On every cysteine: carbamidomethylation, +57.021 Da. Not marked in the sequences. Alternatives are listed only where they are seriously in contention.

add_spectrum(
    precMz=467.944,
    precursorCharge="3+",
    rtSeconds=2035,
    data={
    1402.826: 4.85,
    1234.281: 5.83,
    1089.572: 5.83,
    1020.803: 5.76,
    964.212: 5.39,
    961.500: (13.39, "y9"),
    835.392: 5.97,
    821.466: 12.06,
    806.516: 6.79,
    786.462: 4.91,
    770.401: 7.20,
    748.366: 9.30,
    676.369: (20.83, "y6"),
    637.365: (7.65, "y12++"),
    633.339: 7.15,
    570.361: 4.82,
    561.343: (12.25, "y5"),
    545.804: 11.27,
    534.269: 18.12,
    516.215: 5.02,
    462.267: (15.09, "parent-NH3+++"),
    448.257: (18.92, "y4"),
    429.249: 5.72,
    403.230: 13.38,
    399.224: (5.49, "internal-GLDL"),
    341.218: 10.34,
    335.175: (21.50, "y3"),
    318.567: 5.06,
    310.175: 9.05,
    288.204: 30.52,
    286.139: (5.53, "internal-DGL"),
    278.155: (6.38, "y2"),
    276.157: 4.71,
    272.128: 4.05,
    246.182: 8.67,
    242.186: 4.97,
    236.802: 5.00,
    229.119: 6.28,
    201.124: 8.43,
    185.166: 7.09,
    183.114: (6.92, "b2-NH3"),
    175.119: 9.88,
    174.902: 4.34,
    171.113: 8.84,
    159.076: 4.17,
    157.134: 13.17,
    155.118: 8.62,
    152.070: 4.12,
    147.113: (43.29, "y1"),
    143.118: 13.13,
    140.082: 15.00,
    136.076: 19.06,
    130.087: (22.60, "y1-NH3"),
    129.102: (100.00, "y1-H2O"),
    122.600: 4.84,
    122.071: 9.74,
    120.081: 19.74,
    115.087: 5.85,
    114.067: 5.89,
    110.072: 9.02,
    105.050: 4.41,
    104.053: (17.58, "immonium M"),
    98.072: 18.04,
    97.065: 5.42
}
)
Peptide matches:
- KAIKDGLDLLGMK [high]
Bonds covered: 8 of 12
From protein: Arginine--tRNA ligase (argS, B0MH50)
Protein's organism: Anaerostipes caccae
Order not fixed by the main ion series: A2-K4, D5-L7

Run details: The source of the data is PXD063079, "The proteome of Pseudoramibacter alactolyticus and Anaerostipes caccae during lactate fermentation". Species listed for the study: Anaerostipes caccae and Pseudoramibacter alactolyticus. Conditions of this sample: material: cells; time: mid-exponential phase. Digest: trypsin. Setup: Q Exactive, HCD.